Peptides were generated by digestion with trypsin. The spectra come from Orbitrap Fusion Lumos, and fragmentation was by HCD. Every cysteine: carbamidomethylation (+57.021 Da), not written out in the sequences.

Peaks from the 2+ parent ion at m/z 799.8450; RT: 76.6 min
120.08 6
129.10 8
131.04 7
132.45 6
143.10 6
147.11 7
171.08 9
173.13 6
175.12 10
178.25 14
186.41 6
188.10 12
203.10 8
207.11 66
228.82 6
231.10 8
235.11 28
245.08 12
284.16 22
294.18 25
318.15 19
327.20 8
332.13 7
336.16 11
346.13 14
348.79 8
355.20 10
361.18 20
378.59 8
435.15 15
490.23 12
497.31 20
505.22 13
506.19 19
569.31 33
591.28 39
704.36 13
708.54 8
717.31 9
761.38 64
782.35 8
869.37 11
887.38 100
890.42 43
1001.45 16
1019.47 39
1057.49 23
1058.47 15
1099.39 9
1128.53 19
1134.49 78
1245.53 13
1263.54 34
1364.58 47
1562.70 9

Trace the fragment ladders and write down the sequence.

The neutral mass of the precursor (m/z 799.8450, 2+) is 1597.675 Da.

The y series goes from the C-terminus, and its starting value is water plus a proton (19.018):
y1 175.12: +156.10 = R
y(n) 361.18: +186.06 = a gap consistent with W, or A + D, or E + G
y(n) 490.23: +129.05 = E
y(n) 591.28: +101.05 = T
y(n) 704.36: +113.08 = L/I
y(n) 761.38: +57.02 = G
y(n) 890.42: +129.04 = E
y(n) 1019.47: +129.05 = E
y(n) 1134.49: +115.02 = D
y(n) 1263.54: +129.05 = E
y(n) 1364.58: +101.04 = T
From the last y ion to the whole peptide (MH+): 234.10 = a gap consistent with A + Y, or F + S, or H + P

The b series goes from the N-terminus, and its starting value is a proton (1.007):
b2 235.11: +234.10 = a gap consistent with A + Y, or F + S, or H + P
b3 336.16: +101.05 = T

These singly charged ions give only part of the sequence: <gap 234.10>TEDEEGLTE<gap 186.06>R. L is written for L/I.

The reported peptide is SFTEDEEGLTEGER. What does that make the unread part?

- SF: calculated 234.100, observed 234.10
- GE: calculated 186.064, observed 186.06
The whole peptide comes to 1597.674 Da, against 1597.675 measured.

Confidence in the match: 99%
Fragment ions: 120.08 immonium F; 175.12 y1; 203.10 internal-TE-CO; 207.11 a2; 231.10 internal-TE; 235.11 b2; 245.08 internal-ED; 318.15 b3-H2O; 336.16 b3; 346.13 internal-TED; 361.18 y3; 490.23 y4; 591.28 y5; 704.36 y6; 761.38 y7; 890.42 y8; 1019.47 y9; 1134.49 y10; 1245.53 y11-H2O; 1263.54 y11; 1364.58 y12